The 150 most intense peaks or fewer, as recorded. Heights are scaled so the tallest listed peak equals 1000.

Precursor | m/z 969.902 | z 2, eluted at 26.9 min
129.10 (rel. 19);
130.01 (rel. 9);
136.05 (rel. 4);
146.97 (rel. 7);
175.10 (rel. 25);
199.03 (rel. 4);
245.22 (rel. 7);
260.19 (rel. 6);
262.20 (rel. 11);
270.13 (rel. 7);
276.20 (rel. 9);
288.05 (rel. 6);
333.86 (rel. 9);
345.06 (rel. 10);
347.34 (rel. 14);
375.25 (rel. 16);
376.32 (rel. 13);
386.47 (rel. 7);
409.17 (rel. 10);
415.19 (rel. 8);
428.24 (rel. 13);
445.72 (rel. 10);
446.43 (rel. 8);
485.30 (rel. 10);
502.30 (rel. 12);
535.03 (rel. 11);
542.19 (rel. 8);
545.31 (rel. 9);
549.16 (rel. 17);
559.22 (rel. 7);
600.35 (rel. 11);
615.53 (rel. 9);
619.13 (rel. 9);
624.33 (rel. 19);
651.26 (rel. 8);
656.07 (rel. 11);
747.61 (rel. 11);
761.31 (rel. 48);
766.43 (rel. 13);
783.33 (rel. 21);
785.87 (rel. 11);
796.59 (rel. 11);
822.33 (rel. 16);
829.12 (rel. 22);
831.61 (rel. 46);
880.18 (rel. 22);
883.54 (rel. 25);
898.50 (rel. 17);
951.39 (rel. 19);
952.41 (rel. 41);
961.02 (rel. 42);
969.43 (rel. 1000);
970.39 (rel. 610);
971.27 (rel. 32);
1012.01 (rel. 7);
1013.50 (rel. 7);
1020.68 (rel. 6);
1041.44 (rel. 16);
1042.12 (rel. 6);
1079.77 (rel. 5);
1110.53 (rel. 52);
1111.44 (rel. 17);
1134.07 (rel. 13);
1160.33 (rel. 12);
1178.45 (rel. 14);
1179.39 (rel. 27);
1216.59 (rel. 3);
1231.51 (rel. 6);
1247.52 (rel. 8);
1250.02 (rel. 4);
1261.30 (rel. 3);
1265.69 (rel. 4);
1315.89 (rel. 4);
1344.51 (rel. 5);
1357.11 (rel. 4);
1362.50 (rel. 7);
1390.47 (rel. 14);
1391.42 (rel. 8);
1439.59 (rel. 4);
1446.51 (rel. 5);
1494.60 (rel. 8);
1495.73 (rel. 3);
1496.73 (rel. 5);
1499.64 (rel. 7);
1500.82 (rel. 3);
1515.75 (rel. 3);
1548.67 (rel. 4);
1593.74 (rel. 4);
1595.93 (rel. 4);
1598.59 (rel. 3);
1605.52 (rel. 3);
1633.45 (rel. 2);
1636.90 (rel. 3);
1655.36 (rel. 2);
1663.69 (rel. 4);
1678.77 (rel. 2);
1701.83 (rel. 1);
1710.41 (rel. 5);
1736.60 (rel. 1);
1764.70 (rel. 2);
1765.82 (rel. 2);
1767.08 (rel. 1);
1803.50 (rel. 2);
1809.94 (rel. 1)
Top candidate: (+42.01)-MNGTMDHPDHPDSDSIK, probability 99%
Elemental formula: C78H119N23O31S2; Calculated monoisotopic mass: 1937.7884 Da; Share of listed intensity explained: 17%; Order not shown by the fragments: P11-D12, S13-D14, S15-I16
Labelled peaks: 146.97 = y1 | 347.34 = y3 | 549.16 = y5 | 761.31 = y7 | 898.50 = y8 | 1013.50 = y9 | 1110.53 = y10 | 1247.52 = y11 | 624.33 = y11++ | 1362.50 = y12 | 747.61 = y13++ | 883.54 = y16++ | 288.05 = b2 | 345.06 = b3 | 446.43 = b4 | 829.12 = b7 | 1041.44 = b9 | 1178.45 = b10 | 1390.47 = b12 | 129.10 = y1-H2O | 615.53 = y11-H2O++ | 1344.51 = y12-H2O | 270.13 = b2-H2O | 428.24 = b4-H2O | 559.22 = b5-H2O | 1160.33 = b10-H2O | 1764.70 = a16 | 961.02 = p-H2O++ | 1111.44 = y10 13C | 1391.42 = b12 13C

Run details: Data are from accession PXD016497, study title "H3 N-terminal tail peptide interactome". Derived from Xenopus laevis. Recorded for this sample: material: egg extract; extract: biotinylated H3.3 N-terminal tail peptide pull-down, streptavidin beads. The proteins had been digested by trypsin. Fragmentation by HCD; spectra measured on Orbitrap Fusion. Fragments were measured at unit resolution, so match them within 0.5 m/z.